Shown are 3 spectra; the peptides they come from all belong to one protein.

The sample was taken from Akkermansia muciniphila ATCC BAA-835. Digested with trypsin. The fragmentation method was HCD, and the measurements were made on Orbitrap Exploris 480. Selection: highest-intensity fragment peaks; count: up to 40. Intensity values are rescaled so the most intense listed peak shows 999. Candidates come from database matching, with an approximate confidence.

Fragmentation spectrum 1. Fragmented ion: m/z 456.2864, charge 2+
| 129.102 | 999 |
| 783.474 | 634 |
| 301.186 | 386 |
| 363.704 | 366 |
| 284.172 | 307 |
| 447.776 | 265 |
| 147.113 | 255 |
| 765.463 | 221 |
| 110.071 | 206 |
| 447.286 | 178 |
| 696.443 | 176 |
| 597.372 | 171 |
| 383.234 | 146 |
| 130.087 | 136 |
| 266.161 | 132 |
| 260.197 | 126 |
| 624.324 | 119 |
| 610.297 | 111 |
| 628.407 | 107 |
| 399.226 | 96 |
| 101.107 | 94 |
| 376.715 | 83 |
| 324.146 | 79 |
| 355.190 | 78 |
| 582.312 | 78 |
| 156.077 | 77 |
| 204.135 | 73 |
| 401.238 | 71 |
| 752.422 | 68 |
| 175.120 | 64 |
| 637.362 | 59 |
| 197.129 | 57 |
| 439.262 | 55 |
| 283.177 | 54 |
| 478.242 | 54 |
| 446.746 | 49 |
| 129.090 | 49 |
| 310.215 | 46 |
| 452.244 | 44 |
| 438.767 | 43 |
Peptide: KSVTLVHK
Confidence in the match: very strong
Matched peaks:
| 129.102 | 999 | "y1-H2O"
| 783.474 | 634 | "y7"
| 301.186 | 386 | "unknown"
| 363.704 | 366 | "unknown"
| 284.172 | 307 | "y2"
| 447.776 | 265 | "prec-NH3^2+"
| 147.113 | 255 | "y1"
| 765.463 | 221 | "b7"
| 110.071 | 206 | "imm. H"
| 447.286 | 178 | "prec-H2O^2+"
| 696.443 | 176 | "y6"
| 597.372 | 171 | "y5"
| 383.234 | 146 | "unknown"
| 130.087 | 136 | "y1-NH3"
| 266.161 | 132 | "y2-H2O"
| 260.197 | 126 | "unknown"
| 624.324 | 119 | "unknown"
| 610.297 | 111 | "unknown"
| 628.407 | 107 | "b6"
| 399.226 | 96 | "b4-NH3"
| 101.107 | 94 | "a1"
| 376.715 | 83 | "unknown"
| 324.146 | 79 | "unknown"
| 355.190 | 78 | "unknown"
| 582.312 | 78 | "unknown"
| 156.077 | 77 | "unknown"
| 204.135 | 73 | "unknown"
| 401.238 | 71 | "int SVTL"
| 752.422 | 68 | "unknown"
| 175.120 | 64 | "unknown"
| 637.362 | 59 | "unknown"
| 197.129 | 57 | "unknown"
| 439.262 | 55 | "unknown"
| 283.177 | 54 | "unknown"
| 478.242 | 54 | "unknown"
| 446.746 | 49 | "unknown"
| 129.090 | 49 | "unknown"
| 310.215 | 46 | "unknown"
| 452.244 | 44 | "unknown"
| 438.767 | 43 | "unknown"

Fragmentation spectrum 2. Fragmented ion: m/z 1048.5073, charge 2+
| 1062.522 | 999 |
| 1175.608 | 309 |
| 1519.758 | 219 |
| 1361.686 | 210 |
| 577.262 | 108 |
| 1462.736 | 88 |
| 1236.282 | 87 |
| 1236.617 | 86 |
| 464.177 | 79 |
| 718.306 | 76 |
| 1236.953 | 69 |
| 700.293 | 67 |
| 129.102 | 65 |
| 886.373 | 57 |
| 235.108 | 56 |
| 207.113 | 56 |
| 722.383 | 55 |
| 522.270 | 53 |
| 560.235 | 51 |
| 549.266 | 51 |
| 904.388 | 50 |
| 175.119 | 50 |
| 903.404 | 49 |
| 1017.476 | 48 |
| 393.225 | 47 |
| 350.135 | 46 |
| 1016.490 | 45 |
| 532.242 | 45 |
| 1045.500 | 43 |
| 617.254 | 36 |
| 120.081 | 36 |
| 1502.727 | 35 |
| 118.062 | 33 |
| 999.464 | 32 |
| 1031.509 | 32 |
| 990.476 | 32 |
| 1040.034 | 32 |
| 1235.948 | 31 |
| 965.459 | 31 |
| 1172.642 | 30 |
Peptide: SFDNLGTWLPNETVEAFR
Confidence in the match: very strong
Matched peaks:
| 1062.522 | 999 | "y9"
| 1175.608 | 309 | "y10"
| 1519.758 | 219 | "y13"
| 1361.686 | 210 | "y11"
| 577.262 | 108 | "b5"
| 1462.736 | 88 | "y12"
| 1236.282 | 87 | "unknown"
| 1236.617 | 86 | "unknown"
| 464.177 | 79 | "b4"
| 718.306 | 76 | "b7-NH3"
| 1236.953 | 69 | "unknown"
| 700.293 | 67 | "unknown"
| 129.102 | 65 | "unknown"
| 886.373 | 57 | "unknown"
| 235.108 | 56 | "b2"
| 207.113 | 56 | "a2"
| 722.383 | 55 | "y6"
| 522.270 | 53 | "y4"
| 560.235 | 51 | "b5-NH3"
| 549.266 | 51 | "a5"
| 904.388 | 50 | "b8-NH3"
| 175.119 | 50 | "y1"
| 903.404 | 49 | "b8-H2O"
| 1017.476 | 48 | "b9-NH3"
| 393.225 | 47 | "y3"
| 350.135 | 46 | "b3"
| 1016.490 | 45 | "b9-H2O"
| 532.242 | 45 | "unknown"
| 1045.500 | 43 | "y9-NH3"
| 617.254 | 36 | "b6-NH3"
| 120.081 | 36 | "imm. F"
| 1502.727 | 35 | "y13-NH3"
| 118.062 | 33 | "unknown"
| 999.464 | 32 | "unknown"
| 1031.509 | 32 | "unknown"
| 990.476 | 32 | "unknown"
| 1040.034 | 32 | "unknown"
| 1235.948 | 31 | "unknown"
| 965.459 | 31 | "unknown"
| 1172.642 | 30 | "unknown"

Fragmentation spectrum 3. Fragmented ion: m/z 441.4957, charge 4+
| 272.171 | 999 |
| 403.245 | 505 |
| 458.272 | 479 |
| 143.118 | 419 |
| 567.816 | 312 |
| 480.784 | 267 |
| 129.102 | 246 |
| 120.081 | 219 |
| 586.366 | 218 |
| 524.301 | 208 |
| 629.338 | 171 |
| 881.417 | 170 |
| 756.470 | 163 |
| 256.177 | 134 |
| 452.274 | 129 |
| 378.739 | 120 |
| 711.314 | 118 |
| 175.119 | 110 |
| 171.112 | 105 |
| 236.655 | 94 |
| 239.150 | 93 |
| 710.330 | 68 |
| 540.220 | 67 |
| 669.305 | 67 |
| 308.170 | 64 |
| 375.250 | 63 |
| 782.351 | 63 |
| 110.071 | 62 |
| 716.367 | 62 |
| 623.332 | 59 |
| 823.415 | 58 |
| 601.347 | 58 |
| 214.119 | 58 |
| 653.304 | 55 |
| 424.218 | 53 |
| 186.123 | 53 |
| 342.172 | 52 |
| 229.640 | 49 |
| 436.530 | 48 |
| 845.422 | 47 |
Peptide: VRFPESSGFGIKPVSR
Confidence in the match: very strong
Matched peaks:
| 272.171 | 999 | "unknown"
| 403.245 | 505 | "b3"
| 458.272 | 479 | "y4"
| 143.118 | 419 | "int GI-CO"
| 567.816 | 312 | "y11^2+"
| 480.784 | 267 | "y9^2+"
| 129.102 | 246 | "unknown"
| 120.081 | 219 | "b2-NH3^2+"
| 586.366 | 218 | "y5"
| 524.301 | 208 | "y10^2+"
| 629.338 | 171 | "b5"
| 881.417 | 170 | "unknown"
| 756.470 | 163 | "y7"
| 256.177 | 134 | "b2"
| 452.274 | 129 | "y8^2+"
| 378.739 | 120 | "y7^2+"
| 711.314 | 118 | "unknown"
| 175.119 | 110 | "y1"
| 171.112 | 105 | "int GI"
| 236.655 | 94 | "unknown"
| 239.150 | 93 | "b2-NH3"
| 710.330 | 68 | "unknown"
| 540.220 | 67 | "unknown"
| 669.305 | 67 | "unknown"
| 308.170 | 64 | "unknown"
| 375.250 | 63 | "a3"
| 782.351 | 63 | "unknown"
| 110.071 | 62 | "unknown"
| 716.367 | 62 | "b6"
| 623.332 | 59 | "y12-H2O^2+"
| 823.415 | 58 | "unknown"
| 601.347 | 58 | "a5"
| 214.119 | 58 | "unknown"
| 653.304 | 55 | "unknown"
| 424.218 | 53 | "unknown"
| 186.123 | 53 | "unknown"
| 342.172 | 52 | "unknown"
| 229.640 | 49 | "y4^2+"
| 436.530 | 48 | "unknown"
| 845.422 | 47 | "unknown"

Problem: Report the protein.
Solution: Isocitrate dehydrogenase [NADP] (Amuc_1880, B2UN83).

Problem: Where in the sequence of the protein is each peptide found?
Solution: SFDNLGTWLPNETVEAFR (75-92), VRFPESSGFGIKPVSR (189-204), KSVTLVHK (224-231).

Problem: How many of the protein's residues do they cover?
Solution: 42 of 415 residues covered (10%).